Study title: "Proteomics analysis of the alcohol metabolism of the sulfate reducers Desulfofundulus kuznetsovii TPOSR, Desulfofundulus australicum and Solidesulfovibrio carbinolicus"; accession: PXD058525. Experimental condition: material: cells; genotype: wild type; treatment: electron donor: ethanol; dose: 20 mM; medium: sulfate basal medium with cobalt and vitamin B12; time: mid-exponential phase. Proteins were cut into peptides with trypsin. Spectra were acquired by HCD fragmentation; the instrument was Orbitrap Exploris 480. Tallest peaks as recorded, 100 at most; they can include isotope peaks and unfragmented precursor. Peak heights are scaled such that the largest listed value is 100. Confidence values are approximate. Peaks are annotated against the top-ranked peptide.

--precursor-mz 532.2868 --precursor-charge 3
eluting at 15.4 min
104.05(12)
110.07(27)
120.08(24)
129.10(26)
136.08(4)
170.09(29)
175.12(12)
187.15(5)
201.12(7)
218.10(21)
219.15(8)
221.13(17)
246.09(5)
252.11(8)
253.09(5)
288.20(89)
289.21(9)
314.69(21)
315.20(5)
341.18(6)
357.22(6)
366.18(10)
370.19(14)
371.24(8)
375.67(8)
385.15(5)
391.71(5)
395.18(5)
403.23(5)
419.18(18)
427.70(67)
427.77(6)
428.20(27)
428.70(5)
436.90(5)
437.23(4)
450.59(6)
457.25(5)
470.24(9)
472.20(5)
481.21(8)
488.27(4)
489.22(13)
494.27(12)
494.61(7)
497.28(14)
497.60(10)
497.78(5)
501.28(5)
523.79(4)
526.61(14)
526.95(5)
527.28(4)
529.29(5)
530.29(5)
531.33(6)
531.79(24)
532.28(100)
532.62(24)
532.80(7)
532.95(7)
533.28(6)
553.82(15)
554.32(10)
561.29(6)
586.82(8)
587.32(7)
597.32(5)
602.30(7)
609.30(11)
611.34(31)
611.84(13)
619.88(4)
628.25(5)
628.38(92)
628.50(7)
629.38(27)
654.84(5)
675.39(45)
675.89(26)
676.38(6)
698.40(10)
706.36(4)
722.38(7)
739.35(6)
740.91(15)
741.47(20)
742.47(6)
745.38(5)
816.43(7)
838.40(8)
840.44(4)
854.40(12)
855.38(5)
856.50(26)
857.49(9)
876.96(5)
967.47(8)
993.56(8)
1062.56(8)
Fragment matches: 175.12: y1 +R; 288.20: y2 +L; 403.23: y3 +D; 628.38: y5 +PK; 314.69: y5^2; 741.47: y6 +I; 371.24: y6^2; 856.50: y7 +D; 993.56: y8 +H; 497.28: y8^2; 553.82: y9^2 +I; 611.34: y10^2 +D; 675.39: y11^2 +K; 450.59: y11^3; 740.91: y12^2 +M; 494.27: y12^3; 246.09: b2 +NM; 489.22: b4 +KD; 602.30: b5 +I; 739.35: b6 +H; 370.19: b6^2; 854.40: b7 +D; 427.70: b7^2; 967.47: b8 +I; 488.27: y8-18^2; 472.20: b4-17; 419.18: b7-17^2; 218.10: a2; 526.61: parent-17^3; 253.09: int HD; 341.18: int PKD; 366.18: int DIH; 481.21: int DIHD; 104.05: M immonium; 110.07: H immonium; 289.21: y2+i; 315.20: y5^2+i; 428.20: b7^2+i; 428.70: b7^2+2i; 494.61: y12^3+i; 526.95: parent-17^3+i; 527.28: parent-17^3+2i; 554.32: y9^2+i; 611.84: y10^2+i; 629.38: y5+i; 675.89: y11^2+i; 676.38: y11^2+2i; 742.47: y6+i; 857.49: y7+i
Proposed sequence: NMKDIHDIPKDLR
Confidence: 99%
Backbone bonds with an ion: 11 of 12; From protein: Lon protease (lon, A0A4P6HPL7); Observed mass: 1593.839 Da